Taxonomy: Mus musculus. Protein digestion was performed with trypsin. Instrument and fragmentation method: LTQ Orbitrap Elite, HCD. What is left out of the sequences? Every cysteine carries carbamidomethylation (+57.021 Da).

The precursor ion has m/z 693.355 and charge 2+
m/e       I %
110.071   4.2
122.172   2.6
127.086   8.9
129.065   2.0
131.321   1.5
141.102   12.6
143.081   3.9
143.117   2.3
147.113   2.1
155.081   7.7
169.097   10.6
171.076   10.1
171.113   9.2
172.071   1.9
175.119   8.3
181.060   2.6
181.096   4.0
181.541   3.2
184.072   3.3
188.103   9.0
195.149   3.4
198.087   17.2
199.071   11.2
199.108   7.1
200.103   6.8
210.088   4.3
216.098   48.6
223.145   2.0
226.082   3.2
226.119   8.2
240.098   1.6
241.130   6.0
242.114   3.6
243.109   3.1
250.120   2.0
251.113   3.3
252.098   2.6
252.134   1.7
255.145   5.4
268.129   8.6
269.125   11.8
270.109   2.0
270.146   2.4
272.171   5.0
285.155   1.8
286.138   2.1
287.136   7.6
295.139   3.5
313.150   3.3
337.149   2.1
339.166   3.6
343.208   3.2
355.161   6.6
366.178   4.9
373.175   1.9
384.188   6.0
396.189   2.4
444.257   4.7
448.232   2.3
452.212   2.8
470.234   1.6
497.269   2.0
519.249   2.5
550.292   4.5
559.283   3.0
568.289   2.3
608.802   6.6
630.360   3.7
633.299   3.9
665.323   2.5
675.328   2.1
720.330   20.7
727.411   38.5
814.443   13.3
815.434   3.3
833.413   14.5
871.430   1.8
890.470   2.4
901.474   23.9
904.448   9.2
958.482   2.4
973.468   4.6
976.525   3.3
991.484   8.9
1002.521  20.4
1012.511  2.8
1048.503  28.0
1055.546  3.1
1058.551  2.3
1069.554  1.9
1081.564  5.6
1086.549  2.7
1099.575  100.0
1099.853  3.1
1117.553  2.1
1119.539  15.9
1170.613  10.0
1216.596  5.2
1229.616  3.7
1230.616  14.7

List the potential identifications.
NTAPTSSPSVTAPR
ID confidence: 99%

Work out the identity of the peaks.
int AP-CO 141.102; int AP 169.097; int PT-CO 171.113; y1 175.119; int PT-H2O 181.096; a2 188.103; b2-H2O 198.087; b2-NH3 199.071; int PT 199.108; b2 216.098; int TAP-H2O 252.134; y2-NH3 255.145; int PTS-H2O 268.129; b3-H2O 269.125; b3-NH3 270.109; int TAP 270.146; y2 272.171; int PTS 286.138; b3 287.136; y3 343.208; b4-H2O 366.178; int PTSS 373.175; b4 384.188; y4 444.257; y11++ 550.292; y6 630.360; y7 727.411; y8 814.443; y9 901.474; y10 1002.521; y11-H2O 1081.564; y11 1099.575; y12 1170.613

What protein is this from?
Fetuin-B (Fetub, Q9QXC1), residues 291 to 304.

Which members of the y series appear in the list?
y1, y2, y3, y4, y6, y7, y8, y9, y10, y11 and y12.